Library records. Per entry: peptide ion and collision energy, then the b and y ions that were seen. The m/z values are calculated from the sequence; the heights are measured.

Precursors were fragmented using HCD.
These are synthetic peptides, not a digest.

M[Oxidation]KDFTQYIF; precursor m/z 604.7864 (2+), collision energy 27
[166.086, 270] "y1+";
[276.138, 40] "b2+";
[279.170, 370] "y2+";
[384.173, 150] "b6++";
[442.234, 40] "y3+";
[465.705, 310] "b7++";
[522.247, 50] "b8++";
[538.233, 40] "b4+";
[639.281, 50] "b5+";
[767.339, 559] "b6+";
[930.403, 999] "b7+";
[1043.487, 150] "b8+"

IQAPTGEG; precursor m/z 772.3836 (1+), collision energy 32
[205.082, 20] "y2+";
[242.150, 220] "b2+";
[262.103, 40] "y3+";
[313.187, 120] "b3+";
[363.151, 100] "y4+";
[460.204, 999] "y5+";
[531.241, 470] "y6+";
[568.309, 10] "b6+";
[697.352, 30] "b7+"

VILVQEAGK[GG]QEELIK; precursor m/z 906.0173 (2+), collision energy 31
[147.113, 140] "y1+";
[213.160, 999] "b2+";
[260.197, 130] "y2+";
[326.244, 889] "b3+";
[373.281, 70] "y3+";
[425.312, 160] "b4+";
[502.324, 70] "y4+";
[529.796, 10] "y8++";
[553.371, 40] "b5+";
[565.314, 30] "y9++";
[631.366, 110] "y5+";
[682.413, 80] "b6+";
[693.865, 80] "y11++";
[743.399, 180] "y12++";
[753.451, 30] "b7+";
[759.425, 160] "y6+";
[799.941, 120] "y13++";
[810.472, 10] "b8+";
[1001.563, 80] "y7+";
[1052.610, 20] "b9+";
[1058.584, 440] "y8+";
[1129.621, 410] "y9+";
[1180.668, 20] "b10+";
[1258.664, 360] "y10+";
[1386.722, 300] "y11+";
[1485.791, 150] "y12+";
[1598.875, 60] "y13+"

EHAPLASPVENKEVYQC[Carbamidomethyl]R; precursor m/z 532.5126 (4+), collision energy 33
[175.119, 390] "y1+";
[267.109, 430] "b2+";
[335.150, 210] "y2+";
[338.146, 789] "b3+";
[463.208, 340] "y3+";
[468.237, 70] "b13+++";
[474.566, 360] "y11+++";
[491.742, 220] "y7++";
[548.283, 410] "b5+";
[548.764, 230] "y8++";
[613.285, 460] "y9++";
[619.320, 689] "b6+";
[626.271, 849] "y4+";
[637.330, 60] "b12++";
[662.819, 549] "y10++";
[706.352, 350] "b7+";
[711.346, 999] "y11++";
[725.340, 699] "y5+";
[754.862, 80] "y12++";
[854.383, 729] "y6+";
[982.477, 180] "y7+";
[1096.520, 180] "y8+";
[1225.563, 80] "y9+"

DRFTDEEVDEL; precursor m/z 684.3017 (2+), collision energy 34
[132.102, 220] "y1+";
[261.145, 30] "y2+";
[272.135, 50] "b2+";
[376.171, 30] "y3+";
[382.664, 20] "b6++";
[419.204, 30] "b3+";
[447.185, 20] "b7++";
[520.251, 90] "b4+";
[635.278, 390] "b5+";
[764.321, 300] "b6+";
[893.364, 999] "b7+";
[992.432, 260] "b8+";
[1107.459, 649] "b9+";
[1236.501, 140] "b10+"

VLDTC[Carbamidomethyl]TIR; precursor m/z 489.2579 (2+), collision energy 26
[175.119, 30] "y1+";
[213.160, 190] "b2+";
[328.187, 40] "b3+";
[389.251, 20] "y3+";
[439.724, 30] "y7++";
[549.281, 70] "y4+";
[650.329, 180] "y5+";
[765.356, 999] "y6+";
[878.440, 200] "y7+"

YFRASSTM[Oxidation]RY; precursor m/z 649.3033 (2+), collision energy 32
[182.081, 119] "y1+";
[311.139, 95] "b2+";
[338.182, 48] "y2+";
[467.240, 143] "b3+";
[494.237, 71] "y8++";
[538.277, 48] "b4+";
[558.766, 143] "b9++";
[567.772, 999] "y9++";
[586.265, 48] "y4+";
[625.309, 48] "b5+";
[673.297, 24] "y5+";
[712.341, 48] "b6+";
[760.329, 71] "y6+";
[813.389, 143] "b7+";
[831.367, 143] "y7+";
[960.424, 48] "b8+"

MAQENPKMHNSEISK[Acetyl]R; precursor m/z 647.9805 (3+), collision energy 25
[203.085, 240] "b2+";
[331.143, 220] "b3+";
[432.257, 80] "y3+";
[438.233, 60] "y7++";
[460.186, 180] "b4+";
[506.762, 150] "y8++";
[534.242, 280] "b9++";
[545.341, 230] "y4+";
[572.282, 150] "y9++";
[574.229, 150] "b5+";
[591.263, 340] "b10++";
[634.779, 180] "b11++";
[636.330, 170] "y10++";
[674.383, 170] "y5+";
[684.856, 999] "y11++";
[699.300, 250] "b12++";
[741.878, 629] "y12++";
[761.415, 330] "y6+";
[806.399, 939] "y13++";
[870.428, 799] "y14++";
[875.458, 280] "y7+";
[905.947, 579] "y15++"

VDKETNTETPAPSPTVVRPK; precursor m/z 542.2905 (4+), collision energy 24
[215.103, 50] "b2+";
[383.564, 270] "y11+++";
[394.693, 30] "b7++";
[398.756, 130] "y7++";
[400.267, 20] "y3+";
[417.247, 80] "y12+++";
[459.214, 110] "b8++";
[472.240, 10] "b4+";
[490.798, 430] "y9++";
[499.335, 50] "y4+";
[509.738, 160] "b9++";
[526.317, 80] "y10++";
[573.288, 20] "b5+";
[574.843, 999] "y11++";
[593.783, 10] "b11++";
[598.404, 30] "y5+";
[625.367, 509] "y12++";
[651.353, 20] "y18+++";
[687.331, 50] "b6+";
[689.695, 30] "y19+++";
[689.888, 60] "y13++";
[699.451, 20] "y6+";
[740.412, 20] "y14++";
[788.378, 50] "b7+";
[796.504, 70] "y7+";
[883.536, 10] "y8+";
[917.421, 80] "b8+";
[980.589, 70] "y9+";
[1018.469, 50] "b9+"

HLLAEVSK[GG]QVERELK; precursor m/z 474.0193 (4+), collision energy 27
[147.113, 40] "y1+";
[251.150, 140] "b2+";
[260.197, 90] "y2+";
[282.661, 20] "b5++";
[364.234, 110] "b3+";
[375.711, 20] "b7++";
[381.888, 10] "y8+++";
[387.229, 20] "y6++";
[410.898, 120] "y9+++";
[435.271, 290] "b4+";
[443.921, 130] "y10+++";
[451.259, 80] "y7++";
[545.293, 20] "b13+++";
[548.309, 20] "y13+++";
[564.314, 629] "b5+";
[572.328, 190] "y8++";
[615.844, 999] "y9++";
[663.382, 100] "b6+";
[665.378, 320] "y10++";
[674.383, 20] "y5+";
[729.899, 70] "y11++";
[750.414, 10] "b7+";
[765.418, 50] "y12++";
[773.452, 20] "y6+";
[817.436, 10] "b13++";
[901.510, 30] "y7+"

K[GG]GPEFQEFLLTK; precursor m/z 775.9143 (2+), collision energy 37
[147.113, 549] "y1+";
[248.160, 999] "y2+";
[300.167, 360] "b2+";
[361.245, 470] "y3+";
[401.198, 60] "b6++";
[465.719, 80] "b7++";
[474.329, 280] "y4+";
[526.262, 140] "b4+";
[621.397, 310] "y5+";
[626.335, 140] "y10++";
[673.330, 150] "b5+";
[750.440, 250] "y6+";
[801.389, 130] "b6+";
[878.498, 210] "y7+";
[930.432, 280] "b7+";
[1025.567, 430] "y8+";
[1077.500, 270] "b8+";
[1154.609, 150] "y9+";
[1190.584, 140] "b9+";
[1251.662, 410] "y10+";
[1308.683, 340] "y11+"

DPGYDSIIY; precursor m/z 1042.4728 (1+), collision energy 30
[213.087, 160] "b2+";
[270.108, 390] "b3+";
[295.165, 60] "y2+";
[433.172, 999] "b4+";
[548.199, 340] "b5+";
[635.231, 549] "b6+";
[748.315, 500] "b7+";
[861.399, 180] "b8+"

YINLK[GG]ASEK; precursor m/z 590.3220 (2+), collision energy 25
[147.113, 80] "y1+";
[276.155, 20] "y2+";
[277.155, 230] "b2+";
[363.187, 70] "y3+";
[391.198, 140] "b3+";
[434.225, 140] "y4+";
[452.248, 120] "y7++";
[452.748, 30] "b7++";
[504.282, 20] "b4+";
[508.790, 70] "y8++";
[676.362, 220] "y5+";
[746.420, 40] "b5+";
[789.446, 160] "y6+";
[817.457, 20] "b6+";
[903.489, 999] "y7+";
[904.489, 280] "b7+";
[1016.573, 60] "y8+";
[1033.531, 40] "b8+"